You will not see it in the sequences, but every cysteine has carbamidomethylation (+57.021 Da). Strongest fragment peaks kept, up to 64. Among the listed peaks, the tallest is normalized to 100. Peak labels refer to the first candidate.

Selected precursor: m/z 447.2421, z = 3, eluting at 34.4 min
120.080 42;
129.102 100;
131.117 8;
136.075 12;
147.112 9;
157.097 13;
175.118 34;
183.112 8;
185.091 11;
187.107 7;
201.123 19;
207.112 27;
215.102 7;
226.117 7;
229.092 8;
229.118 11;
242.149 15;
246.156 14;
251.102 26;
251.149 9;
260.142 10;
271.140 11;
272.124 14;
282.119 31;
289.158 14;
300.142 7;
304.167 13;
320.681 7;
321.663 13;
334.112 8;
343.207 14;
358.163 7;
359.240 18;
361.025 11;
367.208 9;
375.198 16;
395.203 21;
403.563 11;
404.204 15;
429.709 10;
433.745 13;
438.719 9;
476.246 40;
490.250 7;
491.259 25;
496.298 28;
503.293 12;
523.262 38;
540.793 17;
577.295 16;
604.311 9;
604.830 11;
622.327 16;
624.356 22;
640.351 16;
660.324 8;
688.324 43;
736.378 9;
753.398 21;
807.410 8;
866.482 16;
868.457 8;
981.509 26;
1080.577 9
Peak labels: y(1) 175.118; y(4) 496.298; y(8) 981.509; y(8)²⁺ 491.259; y(5) 624.356; y(6) 753.398; y(3) 359.240; y(9)²⁺ 540.793; y(7) 866.482; y(2) 246.156; y(7)²⁺ 433.745; y(5)-NH3²⁺ 304.167; y(10)³⁺ 403.563; b(2) 260.142; y(6)-NH3 736.378; y(9) 1080.577; DLE internal 358.163
Interpretation: MKVDLEQHLAR (confident, 99%)
Mass error: -2.5 ppm
Bond coverage: 10 of 10
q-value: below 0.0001
Protein match: Protein tweety homolog 2 (TTYH2, Q9BSA4)
Observed mass: 1338.704 Da

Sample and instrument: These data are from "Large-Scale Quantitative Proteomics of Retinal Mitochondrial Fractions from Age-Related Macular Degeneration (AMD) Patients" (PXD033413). The sample analysed here came from Homo sapiens. The sample: material: retinal pigment epithelium, organelle-enriched fraction; clinical group: early AMD (Minnesota Grading System stage 2). Enzyme: trypsin. MS/MS acquired on Orbitrap Fusion Lumos.